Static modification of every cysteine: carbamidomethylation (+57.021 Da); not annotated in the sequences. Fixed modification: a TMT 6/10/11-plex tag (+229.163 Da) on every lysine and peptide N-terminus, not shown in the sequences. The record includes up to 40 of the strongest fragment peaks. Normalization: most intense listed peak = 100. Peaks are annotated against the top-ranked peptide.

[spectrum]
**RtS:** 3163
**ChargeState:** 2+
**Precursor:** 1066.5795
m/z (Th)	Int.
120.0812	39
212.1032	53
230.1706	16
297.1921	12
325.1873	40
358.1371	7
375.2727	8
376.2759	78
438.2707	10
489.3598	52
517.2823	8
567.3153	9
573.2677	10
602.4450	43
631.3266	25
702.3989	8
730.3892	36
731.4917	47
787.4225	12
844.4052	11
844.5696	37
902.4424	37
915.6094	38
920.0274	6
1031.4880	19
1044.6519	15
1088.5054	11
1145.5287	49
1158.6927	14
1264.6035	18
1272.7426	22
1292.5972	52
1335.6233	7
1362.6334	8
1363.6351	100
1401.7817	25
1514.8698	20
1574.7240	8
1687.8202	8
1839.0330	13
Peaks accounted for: 376.28 (y1 +K), 489.36 (y2 +L), 602.45 (y3 +I), 731.49 (y4 +E), 844.57 (y5 +L), 120.08 (immonium F), 230.17 (whole tag)
Top hit: DFM(+15.99)ATNPEHLEILK
Reliability: 80%
Other possibilities: another sequence or form 20%
Neutral mass: 2131.144 Da

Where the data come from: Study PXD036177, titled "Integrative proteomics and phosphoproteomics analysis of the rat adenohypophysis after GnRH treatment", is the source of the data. Biological source: Rattus norvegicus. Experimental condition: material: adenohypophysis; multiplexed conditions: negative control and GnRH (gonadorelin) treated. Proteolysis: trypsin. These are HCD spectra acquired on Q Exactive HF.